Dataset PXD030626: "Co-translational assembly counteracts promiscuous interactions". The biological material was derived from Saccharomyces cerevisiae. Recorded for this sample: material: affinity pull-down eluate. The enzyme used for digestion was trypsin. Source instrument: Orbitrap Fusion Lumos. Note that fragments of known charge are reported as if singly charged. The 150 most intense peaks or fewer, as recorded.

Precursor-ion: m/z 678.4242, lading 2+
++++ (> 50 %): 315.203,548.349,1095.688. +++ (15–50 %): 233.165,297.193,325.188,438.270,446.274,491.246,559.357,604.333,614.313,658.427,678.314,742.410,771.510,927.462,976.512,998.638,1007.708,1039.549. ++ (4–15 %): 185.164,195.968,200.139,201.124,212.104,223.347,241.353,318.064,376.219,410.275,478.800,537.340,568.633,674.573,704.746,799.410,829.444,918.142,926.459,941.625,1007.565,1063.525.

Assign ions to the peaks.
{"446.274": "y4", "559.357": "y5 +I", "658.427": "y6 +V", "771.510": "y7 +L", "941.625": "y9 +GL", "998.638": "y10 +G", "1095.688": "y11 +P", "548.349": "y11^2+", "233.165": "a2", "212.104": "int. PGG", "325.188": "int. LPGG", "438.270": "int. PGGLL", "537.340": "int. PGGLLV"}

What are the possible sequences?
FLPGGLLVILGTR, 0.99